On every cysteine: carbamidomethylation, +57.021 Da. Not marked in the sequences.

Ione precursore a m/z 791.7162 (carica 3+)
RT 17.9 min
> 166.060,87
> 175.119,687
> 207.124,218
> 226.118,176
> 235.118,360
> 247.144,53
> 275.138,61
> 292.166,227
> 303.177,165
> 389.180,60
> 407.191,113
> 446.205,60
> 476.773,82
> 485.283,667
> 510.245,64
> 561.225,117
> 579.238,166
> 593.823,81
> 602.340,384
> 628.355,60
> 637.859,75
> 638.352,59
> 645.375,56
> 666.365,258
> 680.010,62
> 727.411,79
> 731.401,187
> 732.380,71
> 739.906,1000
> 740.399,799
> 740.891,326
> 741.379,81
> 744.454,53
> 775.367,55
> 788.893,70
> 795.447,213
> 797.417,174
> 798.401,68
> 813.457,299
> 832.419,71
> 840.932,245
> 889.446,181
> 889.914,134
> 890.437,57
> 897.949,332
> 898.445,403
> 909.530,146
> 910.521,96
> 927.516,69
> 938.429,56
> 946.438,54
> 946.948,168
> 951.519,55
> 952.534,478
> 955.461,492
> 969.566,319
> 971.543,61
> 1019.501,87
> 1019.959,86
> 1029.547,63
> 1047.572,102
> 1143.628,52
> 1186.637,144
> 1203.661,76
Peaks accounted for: 175.119 = y1 +R, 645.375 = y5, 744.454 = y6 +V, 969.566 = y8 +PQ, 485.283 = y8++, 1203.661 = y10 +PH, 602.340 = y10++, 637.859 = y11++ +A, 666.365 = y12++ +G, 739.906 = y13++ +F, 797.417 = y14++ +D, 840.932 = y15++ +S, 897.949 = y16++ +N, 955.461 = y17++ +D, 1019.501 = y18++ +K, 680.010 = y18+++, 579.238 = b5, 628.355 = y5-NH3, 727.411 = y6-NH3, 952.534 = y8-NH3, 476.773 = y8-NH3++, 1186.637 = y10-NH3, 593.823 = y10-NH3++, 731.401 = y13-NH3++, 788.893 = y14-NH3++, 832.419 = y15-NH3++, 889.446 = y16-NH3++, 946.948 = y17-NH3++, 446.205 = b4-H2O, 561.225 = b5-H2O, 207.124 = internal PH-CO, 226.118 = internal PQ, 235.118 = internal PH, 292.166 = internal YK, 407.191 = internal DYK, 898.445 = y16++ iso1
First choice: GDYKDNSDFGAPHPQVQSVRR 0.99
PTMs: none
Matched intensity: 71%
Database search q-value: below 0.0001
Order taken from the database: G1-Y3, P12-H13, P14-Q15, Q17-R20

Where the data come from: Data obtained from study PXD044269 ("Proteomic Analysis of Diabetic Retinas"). Sampled organism(s): Mus musculus. Recorded for this sample: strain: C57BL/6J; material: retina; extract: global proteome (no glycan enrichment). The proteins had been digested by trypsin. MS instrument: LTQ Orbitrap Velos.